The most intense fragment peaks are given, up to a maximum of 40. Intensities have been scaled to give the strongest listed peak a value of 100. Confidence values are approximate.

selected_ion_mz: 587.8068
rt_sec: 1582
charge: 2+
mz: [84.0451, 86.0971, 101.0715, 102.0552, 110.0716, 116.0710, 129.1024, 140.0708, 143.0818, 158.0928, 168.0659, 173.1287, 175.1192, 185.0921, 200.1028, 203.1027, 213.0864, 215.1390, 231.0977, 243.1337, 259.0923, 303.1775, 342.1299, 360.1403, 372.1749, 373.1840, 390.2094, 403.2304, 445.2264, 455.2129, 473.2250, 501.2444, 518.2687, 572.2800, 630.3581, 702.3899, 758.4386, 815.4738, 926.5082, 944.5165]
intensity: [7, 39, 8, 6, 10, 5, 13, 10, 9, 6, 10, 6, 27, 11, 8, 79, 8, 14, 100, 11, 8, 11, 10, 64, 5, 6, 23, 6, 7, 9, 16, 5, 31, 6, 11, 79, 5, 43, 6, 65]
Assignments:
84.0451  Imm-E-H2O
86.0971  Imm-L/I
101.0715  Imm-Q
102.0552  Imm-E
158.0928  y1-NH3
175.1192  y1
200.1028  internal AQ
203.1027  a2
213.0864  b2-H2O
215.1390  internal EL-CO
231.0977  b2
243.1337  internal EL
259.0923  internal EE
303.1775  y2
342.1299  b3-H2O
360.1403  b3
372.1749  internal EEL
373.1840  y3-NH3
390.2094  y3
445.2264  a4
455.2129  b4-H2O
473.2250  b4
501.2444  y4-NH3
518.2687  y4
572.2800  y5-NH3
702.3899  y6
815.4738  y7
926.5082  y8-H2O
944.5165  y8
Leading candidate: TEELLAQSQR, probability 0.99
Chemical formula: C48H83N15O19
Monoisotopic mass: 1173.5990 Da
Error: +0.1 ppm
Bond coverage: 7 of 9
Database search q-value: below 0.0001
Source protein: Circadian input-output histidine kinase CikA (FRAAL6414, Q0RBZ3)
Neutral mass: 1173.599 Da

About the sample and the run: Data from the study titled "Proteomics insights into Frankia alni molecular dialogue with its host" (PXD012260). Sample organism: Frankia alni ACN14a. Recorded for this sample: strain: ACN14a. The digestion used trypsin. The data come from Q Exactive.